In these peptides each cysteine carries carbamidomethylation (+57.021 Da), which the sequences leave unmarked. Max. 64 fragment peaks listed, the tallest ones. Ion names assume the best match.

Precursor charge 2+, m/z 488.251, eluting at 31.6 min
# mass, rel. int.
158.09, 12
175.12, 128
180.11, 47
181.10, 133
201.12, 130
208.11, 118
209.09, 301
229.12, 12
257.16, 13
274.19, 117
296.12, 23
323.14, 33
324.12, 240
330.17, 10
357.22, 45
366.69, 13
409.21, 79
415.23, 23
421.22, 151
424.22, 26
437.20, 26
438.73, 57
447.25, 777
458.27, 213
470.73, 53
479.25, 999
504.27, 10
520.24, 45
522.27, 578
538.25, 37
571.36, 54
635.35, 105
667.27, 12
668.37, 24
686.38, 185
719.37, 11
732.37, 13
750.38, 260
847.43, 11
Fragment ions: 479.25 -> p-H2O 2+, 522.27 -> y4, 209.09 -> b2-NH3, 750.38 -> y6, 324.12 -> b3-NH3, 458.27 -> y4-CH4SO, 686.38 -> y6-CH4SO, 421.22 -> y3, 201.12 -> internal-DL-CO, 175.12 -> y1, 208.11 -> b2-H2O, 274.19 -> y2, 635.35 -> y5, 571.36 -> y5-CH4SO, 357.22 -> y3-CH4SO, 538.25 -> b5-NH3, 323.14 -> b3-H2O, 424.22 -> y7 2+, 437.20 -> b4-NH3, 257.16 -> y2-NH3, 366.69 -> y6-H2O 2+, 732.37 -> y6-H2O, 158.09 -> y1-NH3, 229.12 -> internal-DL, 847.43 -> y7, 330.17 -> internal-DLT
ID: QPDLTM[Oxidation]VR
Reliability: 99%
Competing matches: none close
Modifications: oxidation on M6; Elemental formula: C40H70N12O14S; Calculated mass: 974.4855 Da; Bond coverage: 7 of 7; From protein: Gigaxonin (GAN, Q9H2C0); Location: 404-411; Protein's organism: Homo sapiens; Precursor neutral mass: 974.487 Da

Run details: Sample from Homo sapiens. Protein digestion was performed with trypsin. Fragmentation type: HCD.